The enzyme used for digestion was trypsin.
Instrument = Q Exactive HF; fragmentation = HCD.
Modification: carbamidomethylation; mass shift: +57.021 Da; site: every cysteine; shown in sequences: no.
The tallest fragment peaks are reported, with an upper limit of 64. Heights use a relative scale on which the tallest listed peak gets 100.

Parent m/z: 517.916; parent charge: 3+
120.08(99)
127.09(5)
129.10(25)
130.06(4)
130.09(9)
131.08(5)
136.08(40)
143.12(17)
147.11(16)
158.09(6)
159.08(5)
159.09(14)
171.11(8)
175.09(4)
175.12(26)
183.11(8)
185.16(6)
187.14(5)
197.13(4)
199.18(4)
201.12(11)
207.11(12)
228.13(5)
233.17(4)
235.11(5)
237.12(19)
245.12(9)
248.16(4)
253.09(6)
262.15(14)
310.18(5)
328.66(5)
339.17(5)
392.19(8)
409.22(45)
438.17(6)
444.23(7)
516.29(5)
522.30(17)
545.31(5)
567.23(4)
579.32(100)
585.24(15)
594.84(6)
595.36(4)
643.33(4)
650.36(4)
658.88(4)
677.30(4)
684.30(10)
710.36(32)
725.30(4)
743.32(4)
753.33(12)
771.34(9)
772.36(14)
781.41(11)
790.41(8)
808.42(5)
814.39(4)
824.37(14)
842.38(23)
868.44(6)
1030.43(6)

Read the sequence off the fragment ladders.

Neutral precursor mass: 1550.726 Da, from m/z 517.916 at charge 3+.

y ladder from the C-terminus, baseline water + proton = 19.018:
y1 175.12: +156.10 = R
y2 262.15: +87.03 = S
y3 409.22: +147.07 = F
y4 522.30: +113.08 = L/I
y5 579.32: +57.02 = G
y6 710.36: +131.04 = M
y7 781.41: +71.05 = A
y8 868.44: +87.03 = S
MH+ minus the last y ion: 683.29 = a gap (residues unknown)

b series | from N-terminus | start H+ (1.007):
b(n) 585.24: +584.23 = a gap (residues unknown)
b(n) 771.34: +186.10 = a gap (could be S + V, in either order)
b(n) 842.38: +71.04 = A
b(n) 1030.43: +188.05 = a gap (could be G + M, in either order)

Between the cleavages of b 585.24 and y 868.44, by the precursor mass: 99.06 = V

These singly charged ions give only part of the sequence: [584.23]VSAMGLFSR. L stands for leucine or isoleucine, which have the same mass.

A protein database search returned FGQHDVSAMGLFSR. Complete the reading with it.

584.23: FGQHD, 584.234 by calculation
Total: 1550.730 Da calculated, 1550.726 Da from the precursor.

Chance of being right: 0.99
Explained peaks:
m/z 175.12: y1
m/z 262.15: y2
m/z 409.22: y3
m/z 522.30: y4
m/z 579.32: y5
m/z 710.36: y6
m/z 781.41: y7
m/z 868.44: y8
m/z 585.24: b5
m/z 771.34: b7
m/z 842.38: b8
m/z 1030.43: b10
m/z 158.09: y1-NH3
m/z 245.12: y2-NH3
m/z 392.19: y3-NH3
m/z 567.23: b5-H2O
m/z 753.33: b7-H2O
m/z 824.37: b8-H2O
m/z 814.39: a8
m/z 131.08: int(SA-CO)
m/z 143.12: int(GL-CO)
m/z 159.08: int(SA)
m/z 171.11: int(GL)
m/z 207.11: int(FS-CO)
m/z 235.11: int(FS)
m/z 253.09: int(HD)
m/z 438.17: int(GQHD)
m/z 120.08: imm(F)